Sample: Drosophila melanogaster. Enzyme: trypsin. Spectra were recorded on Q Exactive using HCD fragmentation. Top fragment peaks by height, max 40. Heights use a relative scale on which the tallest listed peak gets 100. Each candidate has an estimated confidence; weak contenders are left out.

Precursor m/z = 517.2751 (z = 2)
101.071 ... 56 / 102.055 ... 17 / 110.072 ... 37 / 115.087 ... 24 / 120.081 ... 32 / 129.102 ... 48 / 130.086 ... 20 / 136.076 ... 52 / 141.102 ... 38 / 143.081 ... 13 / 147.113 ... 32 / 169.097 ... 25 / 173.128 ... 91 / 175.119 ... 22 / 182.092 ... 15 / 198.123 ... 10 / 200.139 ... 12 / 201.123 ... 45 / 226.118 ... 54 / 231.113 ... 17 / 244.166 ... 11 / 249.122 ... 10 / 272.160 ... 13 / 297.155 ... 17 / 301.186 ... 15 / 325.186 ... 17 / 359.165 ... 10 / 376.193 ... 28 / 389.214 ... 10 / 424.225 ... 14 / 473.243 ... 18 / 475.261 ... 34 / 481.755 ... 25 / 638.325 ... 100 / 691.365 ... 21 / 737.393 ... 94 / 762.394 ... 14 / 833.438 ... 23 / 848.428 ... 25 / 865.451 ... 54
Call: SLAAGTTDAVK
Reliability: highly likely
Modified residues: none
Chemical formula: C43H76N12O17
Precursor error: -9.2 ppm
Share of listed intensity explained: 28%
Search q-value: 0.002
Source protein: RE04047p (Q9VXA9, Q9VXA9)
Protein positions: 206-216
Precursor neutral mass: 1032.536 Da
Residues the ladder does not order: S1-L2, G5-V10
Identified fragments:
101.071 ... 56 (n/a) / 102.055 ... 17 (n/a) / 110.072 ... 37 (n/a) / 115.087 ... 24 (n/a) / 120.081 ... 32 (n/a) / 129.102 ... 48 (y1-H2O+) / 130.086 ... 20 (y1-NH3+) / 136.076 ... 52 (n/a) / 141.102 ... 38 (n/a) / 143.081 ... 13 (n/a) / 147.113 ... 32 (y1+) / 169.097 ... 25 (n/a) / 173.128 ... 91 (a2+) / 175.119 ... 22 (n/a) / 182.092 ... 15 (n/a) / 198.123 ... 10 (n/a) / 200.139 ... 12 (n/a) / 201.123 ... 45 (b2+) / 226.118 ... 54 (n/a) / 231.113 ... 17 (n/a) / 244.166 ... 11 (a3+) / 249.122 ... 10 (n/a) / 272.160 ... 13 (b3+) / 297.155 ... 17 (n/a) / 301.186 ... 15 (n/a) / 325.186 ... 17 (b4-H2O+) / 359.165 ... 10 (n/a) / 376.193 ... 28 (n/a) / 389.214 ... 10 (n/a) / 424.225 ... 14 (n/a) / 473.243 ... 18 (n/a) / 475.261 ... 34 (n/a) / 481.755 ... 25 (n/a) / 638.325 ... 100 (n/a) / 691.365 ... 21 (y7+) / 737.393 ... 94 (n/a) / 762.394 ... 14 (y8+) / 833.438 ... 23 (y9+) / 848.428 ... 25 (n/a) / 865.451 ... 54 (n/a)